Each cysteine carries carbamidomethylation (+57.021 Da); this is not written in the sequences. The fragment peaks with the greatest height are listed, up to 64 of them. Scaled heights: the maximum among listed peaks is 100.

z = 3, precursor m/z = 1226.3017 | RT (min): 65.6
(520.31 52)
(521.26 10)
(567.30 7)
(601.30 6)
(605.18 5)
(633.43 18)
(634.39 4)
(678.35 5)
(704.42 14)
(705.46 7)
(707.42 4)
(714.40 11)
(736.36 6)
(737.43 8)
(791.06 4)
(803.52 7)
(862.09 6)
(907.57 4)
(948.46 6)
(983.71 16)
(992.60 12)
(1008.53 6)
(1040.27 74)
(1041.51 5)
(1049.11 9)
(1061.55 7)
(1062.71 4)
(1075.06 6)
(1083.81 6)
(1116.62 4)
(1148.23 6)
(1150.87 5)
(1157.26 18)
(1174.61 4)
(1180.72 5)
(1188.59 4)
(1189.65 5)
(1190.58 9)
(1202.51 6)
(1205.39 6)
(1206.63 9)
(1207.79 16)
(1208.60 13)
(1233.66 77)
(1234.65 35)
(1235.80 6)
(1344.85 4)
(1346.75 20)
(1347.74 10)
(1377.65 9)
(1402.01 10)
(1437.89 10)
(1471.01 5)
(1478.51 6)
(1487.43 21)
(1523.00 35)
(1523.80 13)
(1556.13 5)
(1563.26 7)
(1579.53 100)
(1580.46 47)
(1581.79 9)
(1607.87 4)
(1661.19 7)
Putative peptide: EGAVPIGIGIGNADITEM[+15.9949]QTISFIPDFAVAIPTFR
Posterior probability: 90%
Modified residues: oxidation on M18 | Calculated monoisotopic mass: 3675.8858 Da | Error: -0.7 ppm | Matched intensity: 70% | Cleavages seen: 14 of 34 | Taxon: Equus caballus | Measured neutral mass: 3675.883 Da | Order not shown by the fragments: E1-I6, G7-I8, G9-I10, G11-I15, T16-E17, M18-T20, S22-F23, P25-F27, P32-R35
Peak labels:
1579.53	b31^2+
1233.66	y11
1040.27	b21-H2O^2+
520.31	y4
1523.00	b30^2+
1234.65	y11 M+1
1487.43	b29^2+
1346.75	y12
1157.26	b23-H2O^2+
633.43	y5
983.71	b20-H2O^2+
704.42	y6
992.60	b20^2+
1347.74	y12 M+1
521.26	y4 M+1
1402.01	b27^2+
1437.89	b28^2+
1049.11	b21^2+
1377.65	b15
737.43	b8
803.52	y7
1061.55	b12-NH3
567.30	b6
705.46	y6 M+1
1150.87	y20^2+
1471.01	y27^2+
634.39	y5 M+1
1607.87	b17
1062.71	b12-NH3 M+1
907.57	b10
791.06	y14^2+

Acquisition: Species sampled: Equus caballus. Protein cleavage by trypsin. Spectra were acquired on Orbitrap Fusion. MS2 resolution: low (0.5 m/z tolerance).